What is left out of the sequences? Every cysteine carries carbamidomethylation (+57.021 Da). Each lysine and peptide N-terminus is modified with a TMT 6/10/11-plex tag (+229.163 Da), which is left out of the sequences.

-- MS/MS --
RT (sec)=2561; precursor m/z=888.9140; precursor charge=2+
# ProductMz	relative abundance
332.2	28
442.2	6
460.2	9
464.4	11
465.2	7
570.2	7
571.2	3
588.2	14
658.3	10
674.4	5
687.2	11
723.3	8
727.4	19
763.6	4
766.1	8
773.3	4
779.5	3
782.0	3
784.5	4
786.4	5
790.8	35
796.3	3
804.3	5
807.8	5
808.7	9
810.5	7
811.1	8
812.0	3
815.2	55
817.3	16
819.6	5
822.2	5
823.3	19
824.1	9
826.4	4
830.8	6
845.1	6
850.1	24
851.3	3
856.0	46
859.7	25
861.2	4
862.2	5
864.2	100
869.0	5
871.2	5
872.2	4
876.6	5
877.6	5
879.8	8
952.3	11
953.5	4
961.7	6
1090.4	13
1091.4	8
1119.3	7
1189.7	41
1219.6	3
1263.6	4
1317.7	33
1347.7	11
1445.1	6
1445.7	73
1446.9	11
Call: VEEAS(+79.97)PPAVQQPTD
Assignment confidence: almost certain, 99%
PTMs: phosphorylation on S5 | Monoisotopic mass: 1775.8182 Da | Share of listed intensity explained: 37% | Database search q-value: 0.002 | From protein: DNA (cytosine-5)-methyltransferase 3A (DNMT3A, Q9Y6K1) | Residues: 239-252 | Protein's organism: Homo sapiens | Measured neutral mass: 1775.813 Da | Order not shown by the fragments: V1-A4, P6-A8, P12-D14
Explained peaks: 332.2 -> y3, 442.2 -> y4-H2O, 460.2 -> y4, 588.2 -> y5, 658.3 -> b4, 687.2 -> y6, 727.4 -> b5-H3PO4, 879.8 -> parent-H2O++, 952.3 -> y9, 953.5 -> y9 M+1, 1090.4 -> b8, 1119.3 -> y10, 1189.7 -> b9, 1219.6 -> b10-H3PO4, 1317.7 -> b10, 1347.7 -> b11-H3PO4, 1445.7 -> b11, 1446.9 -> b11 M+1

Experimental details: In terms of species, the sample is from Homo sapiens. Experimental condition: strain: HEK293T; material: cells; extract: phosphopeptide enrichment (Fe-NTA); fraction: 2. Proteins were digested with trypsin. For these measurements the instrument was Orbitrap Fusion Lumos and fragmentation was done by CID. Fragment m/z values are accurate only to about 0.5.